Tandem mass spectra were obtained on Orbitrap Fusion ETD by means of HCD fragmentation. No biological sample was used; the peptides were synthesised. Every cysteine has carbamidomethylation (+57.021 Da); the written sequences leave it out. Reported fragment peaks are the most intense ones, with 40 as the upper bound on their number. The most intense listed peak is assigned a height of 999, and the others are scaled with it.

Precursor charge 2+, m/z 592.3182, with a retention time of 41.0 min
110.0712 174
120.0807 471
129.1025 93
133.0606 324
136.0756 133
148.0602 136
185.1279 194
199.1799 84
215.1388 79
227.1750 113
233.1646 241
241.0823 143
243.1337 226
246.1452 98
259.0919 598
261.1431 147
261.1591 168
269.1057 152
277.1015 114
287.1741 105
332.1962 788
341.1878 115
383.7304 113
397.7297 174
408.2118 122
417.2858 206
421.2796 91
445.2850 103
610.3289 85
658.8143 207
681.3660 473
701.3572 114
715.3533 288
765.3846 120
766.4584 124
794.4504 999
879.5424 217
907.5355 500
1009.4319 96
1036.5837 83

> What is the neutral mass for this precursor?
With 1.00728 as the proton mass, (m/z − 1.00728) × 2 = 1182.622 Da.

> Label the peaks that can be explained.
148.0602 = y1 +E, 277.1015 = y2 +E, 610.3289 = b5, 681.3660 = b6 +A, 341.1878 = b6++, 794.4504 = b7 +L, 397.7297 = b7++, 907.5355 = b8 +I, 1036.5837 = b9 +E, 259.0919 = y2-H2O, 766.4584 = a7, 879.5424 = a8

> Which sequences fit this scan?
QRDPLALIEE
Est. probability: 98%

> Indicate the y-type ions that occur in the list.
y1 and y2.

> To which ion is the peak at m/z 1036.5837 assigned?
m/z 1036.5837 is b9: the first 9 residues (QRDPLALIE), charge 1+.

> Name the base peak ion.
That peak, m/z 794.4504, is b7: the first 7 residues (QRDPLAL), charge 1+.

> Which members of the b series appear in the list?
b5, b6, b7, b8 and b9.